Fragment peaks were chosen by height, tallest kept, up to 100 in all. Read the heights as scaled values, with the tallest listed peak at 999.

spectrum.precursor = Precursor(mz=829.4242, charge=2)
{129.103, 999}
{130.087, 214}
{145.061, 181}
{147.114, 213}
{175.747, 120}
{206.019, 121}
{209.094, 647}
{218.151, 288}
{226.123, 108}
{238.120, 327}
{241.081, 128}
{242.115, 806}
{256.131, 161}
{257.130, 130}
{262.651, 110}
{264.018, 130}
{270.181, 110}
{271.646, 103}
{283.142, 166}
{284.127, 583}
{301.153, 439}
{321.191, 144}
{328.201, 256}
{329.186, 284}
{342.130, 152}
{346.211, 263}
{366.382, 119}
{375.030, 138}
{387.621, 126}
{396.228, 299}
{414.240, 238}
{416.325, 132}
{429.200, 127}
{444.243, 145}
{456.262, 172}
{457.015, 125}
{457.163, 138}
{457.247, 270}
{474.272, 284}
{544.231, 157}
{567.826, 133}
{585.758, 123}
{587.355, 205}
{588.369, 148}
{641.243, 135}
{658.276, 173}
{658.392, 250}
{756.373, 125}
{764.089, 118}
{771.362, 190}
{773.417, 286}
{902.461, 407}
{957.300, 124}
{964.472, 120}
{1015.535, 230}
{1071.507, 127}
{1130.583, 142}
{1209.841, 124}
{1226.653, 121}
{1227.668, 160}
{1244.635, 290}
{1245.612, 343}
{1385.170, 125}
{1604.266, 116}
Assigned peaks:
y1 147.114
y2 218.151
y3 346.211
y4 474.272
y5 587.355
y6 658.392
y7 773.417
y8 902.461
y9 1015.535
y10 1130.583
y11 1244.635
b2 301.153
b3 414.240
b9 1071.507
b13 2+ 756.373
y1-H2O 129.103
y1-NH3 130.087
y3-H2O 328.201
y3-NH3 329.186
y4-H2O 456.262
y4-NH3 457.247
b2-H2O 283.142
b2-NH3 284.127
b3-H2O 396.228
internal LEDA 429.200
Likeliest peptide: NK[Carboxymethyl]LNDLEDALQQAK [likely]
Measured neutral mass: 1656.834 Da

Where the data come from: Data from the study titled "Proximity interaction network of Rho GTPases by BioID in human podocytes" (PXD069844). This sample is of Homo sapiens origin. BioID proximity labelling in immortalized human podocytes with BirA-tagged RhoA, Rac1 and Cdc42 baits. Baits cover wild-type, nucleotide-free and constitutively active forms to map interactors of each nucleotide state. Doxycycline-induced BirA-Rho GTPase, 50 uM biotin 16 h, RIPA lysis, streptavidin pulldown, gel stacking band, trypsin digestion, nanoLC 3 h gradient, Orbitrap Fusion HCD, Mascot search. Experimental condition: material: immortalized podocytes, streptavidin pulldown; treatment: BioID bait Cdc42; genotype: nucleotide-free mutant. Enzyme used for proteolysis: trypsin. The instrument was Orbitrap Fusion.